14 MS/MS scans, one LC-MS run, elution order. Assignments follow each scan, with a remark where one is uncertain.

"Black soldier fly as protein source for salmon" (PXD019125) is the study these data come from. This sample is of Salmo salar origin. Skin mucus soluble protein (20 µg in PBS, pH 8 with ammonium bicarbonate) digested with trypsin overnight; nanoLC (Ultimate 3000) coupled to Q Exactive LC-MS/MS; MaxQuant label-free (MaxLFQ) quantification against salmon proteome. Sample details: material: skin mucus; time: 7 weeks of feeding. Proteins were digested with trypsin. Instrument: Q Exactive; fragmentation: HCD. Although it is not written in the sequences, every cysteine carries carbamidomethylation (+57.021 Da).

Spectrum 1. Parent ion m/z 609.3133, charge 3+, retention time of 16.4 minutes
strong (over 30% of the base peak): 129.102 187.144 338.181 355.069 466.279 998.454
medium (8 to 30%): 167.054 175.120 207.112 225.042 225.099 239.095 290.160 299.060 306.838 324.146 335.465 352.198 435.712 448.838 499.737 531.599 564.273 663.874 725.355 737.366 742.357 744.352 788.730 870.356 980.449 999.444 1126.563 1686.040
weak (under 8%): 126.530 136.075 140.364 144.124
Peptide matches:
1. TLHSFIKGDTSGDYRK selected as M+1, very likely
Formula: C80H125N23O26; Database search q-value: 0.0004; Precursor neutral mass: 1824.918 Da (M+1 peak)
Fragment matches:
  466.279 y3
  725.355 y6
  998.454 y9
  499.737 y9²⁺
  1126.563 y10
  737.366 y13²⁺
  352.198 b3
  129.102 y1-H2O
  564.273 y4-NH3
  980.449 y9-H2O
  187.144 a2
  338.181 int(LHS)
  136.075 Y immonium

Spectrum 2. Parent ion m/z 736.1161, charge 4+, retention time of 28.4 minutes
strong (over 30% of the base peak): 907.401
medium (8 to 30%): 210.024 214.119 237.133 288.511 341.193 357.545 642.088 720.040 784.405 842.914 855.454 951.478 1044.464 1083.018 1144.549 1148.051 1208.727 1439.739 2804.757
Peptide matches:
1. NVIIWGNHSSTQYPDVHHAMVNVHGK selected as M+1, toss-up
Precursor neutral mass: 2940.435 Da (M+1 peak)
Fragment matches:
  341.193 y3
  784.405 y7
  855.454 y8
  214.119 b2
  1144.549 b20²⁺

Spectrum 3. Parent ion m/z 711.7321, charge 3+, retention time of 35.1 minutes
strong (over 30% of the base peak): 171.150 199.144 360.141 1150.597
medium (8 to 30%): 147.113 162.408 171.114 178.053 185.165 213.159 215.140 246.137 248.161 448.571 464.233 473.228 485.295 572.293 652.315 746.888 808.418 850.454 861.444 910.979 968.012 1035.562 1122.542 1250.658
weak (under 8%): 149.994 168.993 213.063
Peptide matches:
1. VVIVTEELVDGKVVSTSETK selected as M+1, toss-up
2. VVIVTEEIVDGKVVSTSETK selected as M+1, toss-up
The I/L forms fit the peaks equally well.
Precursor neutral mass: 2132.174 Da (M+1 peak)
Fragment matches under the best match:
  147.113 y1
  248.161 y2
  464.233 y4
  652.315 y6
  850.454 y8
  1035.562 y10
  1150.597 y11
  861.444 y16²⁺
  910.979 y17²⁺
  199.144 b2
  171.150 a2
  185.165 int(VI-CO)
  213.159 int(VI)
  360.141 int(TEE)
  473.228 int(TEEL)

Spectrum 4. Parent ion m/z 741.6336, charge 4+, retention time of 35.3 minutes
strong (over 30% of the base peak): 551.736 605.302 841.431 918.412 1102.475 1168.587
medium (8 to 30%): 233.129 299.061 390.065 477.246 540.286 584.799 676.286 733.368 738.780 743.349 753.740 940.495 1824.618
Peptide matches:
1. VIQGKEPAHLMSLFGGQPMVVHQGGTSR selected as M+2, toss-up
2. VIQGKEPAHLMSLFGGQ[Deamidated]PMVVHQGGTSR selected as M+1, long shot
3. VIQ[Deamidated]GKEPAHLMSLFGGQPMVVHQGGTSR selected as M+1, long shot
The extra dalton could be deamidation or an isotope peak.
Precursor neutral mass: 2962.505 Da (M+2 peak)
Fragment matches under the best match:
  477.246 y5
  605.302 y6
  841.431 y8
  940.495 y9
  1168.587 y11
  584.799 y11²⁺

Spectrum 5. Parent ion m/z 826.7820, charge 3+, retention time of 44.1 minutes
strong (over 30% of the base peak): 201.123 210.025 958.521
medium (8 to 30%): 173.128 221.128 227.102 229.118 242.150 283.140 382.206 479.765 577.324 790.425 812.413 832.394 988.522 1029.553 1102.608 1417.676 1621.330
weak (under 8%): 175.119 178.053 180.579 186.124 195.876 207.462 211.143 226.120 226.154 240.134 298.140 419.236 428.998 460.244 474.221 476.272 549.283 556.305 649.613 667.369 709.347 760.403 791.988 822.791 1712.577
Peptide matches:
1. VETGTLKAGMIVTFAPANVTTEVK selected as M+1, very likely
Formula: C110H185N27O35S; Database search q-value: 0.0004; Precursor neutral mass: 2477.324 Da (M+1 peak)
Fragment matches:
  476.272 y4
  577.324 y5
  790.425 y7
  958.521 y9
  479.765 y9²⁺
  1029.553 y10
  229.118 b2
  988.522 b10
  760.403 b15²⁺
  201.123 a2
  240.134 int(APA)
  283.140 int(PAN)
  382.206 int(PANV)

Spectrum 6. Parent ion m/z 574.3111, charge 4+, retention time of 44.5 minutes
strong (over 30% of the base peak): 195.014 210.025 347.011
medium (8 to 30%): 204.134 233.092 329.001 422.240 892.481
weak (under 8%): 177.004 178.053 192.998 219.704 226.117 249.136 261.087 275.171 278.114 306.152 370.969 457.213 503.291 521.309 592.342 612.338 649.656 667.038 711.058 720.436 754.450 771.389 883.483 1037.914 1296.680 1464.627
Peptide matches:
1. YNQLLRIEEELGDKAVFAGK selected as M+1, toss-up
2. YNQILRIEEELGDKAVFAGK selected as M+1, long shot
The I/L forms fit the peaks equally well.
Precursor neutral mass: 2293.215 Da (M+1 peak)
Fragment matches under the best match:
  204.134 y2
  275.171 y3
  422.240 y4
  521.309 y5
  592.342 y6
  720.436 y7
  892.481 y9
  503.291 y10²⁺
  278.114 b2
  261.087 b2-NH3

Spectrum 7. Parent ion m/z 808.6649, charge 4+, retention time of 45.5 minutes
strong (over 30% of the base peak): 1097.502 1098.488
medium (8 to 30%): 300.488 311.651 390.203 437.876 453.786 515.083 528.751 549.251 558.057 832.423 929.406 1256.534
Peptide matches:
1. MKEIAEAYLGKTVNNAVVTVPAYFNDSQR selected as M+3, long shot
2. MKEIAEAYLGKTVNN[Deamidated]AVVTVPAYFNDSQR selected as M+2, long shot
3. MKEIAEAYLGKTVN[Deamidated]NAVVTVPAYFNDSQR selected as M+2, long shot
The extra dalton could be deamidation or an isotope peak.
Precursor neutral mass: 3230.630 Da (M+3 peak)
Fragment matches under the best match:
  390.203 y3
  929.406 y7
  1097.502 y9
  549.251 y9²⁺
  832.423 y15-NH3²⁺

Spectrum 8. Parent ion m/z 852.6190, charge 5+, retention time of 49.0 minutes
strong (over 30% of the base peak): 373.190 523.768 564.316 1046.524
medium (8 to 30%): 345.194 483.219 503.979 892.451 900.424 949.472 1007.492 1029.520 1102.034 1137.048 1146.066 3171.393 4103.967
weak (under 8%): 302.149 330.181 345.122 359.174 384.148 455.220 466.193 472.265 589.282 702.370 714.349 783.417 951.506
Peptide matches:
1. AGMIVTFAPANVTTEVKSVEMHHETLESAMPGDNVGFNVK selected as M+1, toss-up
Precursor neutral mass: 4258.059 Da (M+1 peak)
Fragment matches:
  564.316 y5
  892.451 y8
  949.472 y9
  1046.524 y10
  523.768 y10²⁺
  589.282 y11²⁺
  373.190 b4
  472.265 b5
  702.370 b7-H2O
  345.194 a4
  384.148 int(PGDN)
  483.219 int(PGDNV)

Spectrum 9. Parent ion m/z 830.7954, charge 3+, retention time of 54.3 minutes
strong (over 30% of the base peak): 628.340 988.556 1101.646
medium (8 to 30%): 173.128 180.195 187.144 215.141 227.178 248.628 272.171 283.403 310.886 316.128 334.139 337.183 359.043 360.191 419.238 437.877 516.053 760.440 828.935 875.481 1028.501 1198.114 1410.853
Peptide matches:
1. LTYSTVSGVNGPLVILDNVKFPR selected as M+1, likely
2. LTYSTVSGVN[Deamidated]GPLVILDNVKFPR, long shot
The extra dalton could be deamidation or an isotope peak.
Precursor neutral mass: 2489.364 Da (M+1 peak)
Fragment matches under the best match:
  272.171 y2
  419.238 y3
  760.440 y6
  875.481 y7
  988.556 y8
  1101.646 y9
  1410.853 y12
  215.141 b2
  360.191 b3-H2O
  187.144 a2
  227.178 int(IL)

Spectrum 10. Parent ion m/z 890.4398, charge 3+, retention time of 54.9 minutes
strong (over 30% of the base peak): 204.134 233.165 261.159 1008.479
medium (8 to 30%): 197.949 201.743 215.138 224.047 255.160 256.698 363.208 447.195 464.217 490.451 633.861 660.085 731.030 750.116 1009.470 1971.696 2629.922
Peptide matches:
1. FLIDGFPRNEDNLQGWTTVMEGK selected as M+2, toss-up
Precursor neutral mass: 2668.298 Da (M+2 peak)
Fragment matches:
  204.134 y2
  464.217 y4
  1008.479 y9
  261.159 b2
  447.195 y4-NH3
  233.165 a2

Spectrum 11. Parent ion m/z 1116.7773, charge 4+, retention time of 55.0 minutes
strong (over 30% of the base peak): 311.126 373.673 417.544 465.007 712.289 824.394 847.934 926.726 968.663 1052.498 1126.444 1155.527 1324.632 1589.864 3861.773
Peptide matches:
1. NIIHGSDSLDSANKEIALWFKPEEMVEYKSCQN[Deamidated]GFLYE selected as M+1, toss-up
Precursor neutral mass: 4463.080 Da (M+1 peak)
Fragment matches:
  311.126 y2
  824.394 b8
  1052.498 b10
  1324.632 b13
  847.934 b16²⁺

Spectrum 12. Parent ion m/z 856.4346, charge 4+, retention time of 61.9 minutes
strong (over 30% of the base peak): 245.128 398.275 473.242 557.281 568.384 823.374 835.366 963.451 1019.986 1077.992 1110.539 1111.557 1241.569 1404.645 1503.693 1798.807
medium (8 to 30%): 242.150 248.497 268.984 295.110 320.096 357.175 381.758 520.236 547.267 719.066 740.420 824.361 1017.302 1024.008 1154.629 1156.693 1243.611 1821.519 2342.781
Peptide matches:
1. GIKVVAINDPFIDLQYMVYMFKYDSTHGR selected as M+2, very likely
Formula: C158H238N38O43S2; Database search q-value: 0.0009; Precursor neutral mass: 3421.709 Da (M+2 peak)
Fragment matches:
  557.281 y5
  835.366 y7
  963.451 y8
  1110.539 y9
  1241.569 y10
  1404.645 y11
  1503.693 y12
  1019.986 y16²⁺
  398.275 b4
  568.384 b6
  547.267 y9-NH3²⁺
  242.150 int(LQ)
  245.128 int(PF)
  295.110 int(YM)
  357.175 int(DLQ)
  473.242 int(DPFI)

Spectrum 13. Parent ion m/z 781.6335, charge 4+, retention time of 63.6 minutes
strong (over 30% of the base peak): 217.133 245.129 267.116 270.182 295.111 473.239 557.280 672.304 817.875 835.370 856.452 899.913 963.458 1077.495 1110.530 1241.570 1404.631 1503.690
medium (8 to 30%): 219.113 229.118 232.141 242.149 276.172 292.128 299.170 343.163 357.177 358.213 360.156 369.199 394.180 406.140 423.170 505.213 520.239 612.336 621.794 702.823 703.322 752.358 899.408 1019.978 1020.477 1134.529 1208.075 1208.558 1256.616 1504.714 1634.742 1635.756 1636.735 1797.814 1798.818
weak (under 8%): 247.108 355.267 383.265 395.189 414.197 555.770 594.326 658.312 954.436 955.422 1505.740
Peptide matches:
1. VVAINDPFIDLQYMVYMFKYDSTHGR selected as M+1, near certain
Formula: C144H212N34O40S2; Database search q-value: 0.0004; Precursor neutral mass: 3122.505 Da (M+1 peak)
Fragment matches:
  232.141 y2
  369.199 y3
  557.280 y5
  672.304 y6
  835.370 y7
  963.458 y8
  1110.530 y9
  555.770 y9²⁺
  1241.570 y10
  1404.631 y11
  702.823 y11²⁺
  1503.690 y12
  752.358 y12²⁺
  1634.742 y13
  817.875 y13²⁺
  1797.814 y14
  899.408 y14²⁺
  1019.978 y16²⁺
  1077.495 y17²⁺
  270.182 b3
  383.265 b4
  612.336 b6
  856.452 b8
  954.436 y15-H2O²⁺
  594.326 b6-H2O
  355.267 a4
  217.133 int(PF-CO)
  229.118 int(ID)
  242.149 int(LQ)
  245.129 int(PF)
  267.116 int(YM-CO)
  276.172 int(FK)
  292.128 int(QY)
  295.111 int(YM)
  299.170 int(AIN)
  343.163 int(IND)
  357.177 int(DLQ)
  358.213 int(PFI)
  360.156 int(DPF)
  394.180 int(YMV)
  414.197 int(AIND)
  423.170 int(QYM)
  473.239 int(DPFI)
  520.239 int(DLQY)
  703.322 y11²⁺ 13C
  899.913 y14²⁺ 13C
  1020.477 y16²⁺ 13C
  1635.756 y13 13C
  1798.818 y14 13C

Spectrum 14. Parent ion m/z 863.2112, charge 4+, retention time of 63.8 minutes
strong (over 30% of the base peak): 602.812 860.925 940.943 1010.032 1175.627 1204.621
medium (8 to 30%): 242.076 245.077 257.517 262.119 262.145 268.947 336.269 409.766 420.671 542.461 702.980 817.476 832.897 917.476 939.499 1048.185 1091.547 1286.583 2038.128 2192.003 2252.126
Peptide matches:
1. ILQDYKSLQDIIAILGMDELSEEDKLIVSR selected as M+2, toss-up
Precursor neutral mass: 3448.816 Da (M+2 peak)
Fragment matches:
  1175.627 y10
  860.925 y15²⁺
  1204.621 b10
  602.812 b10²⁺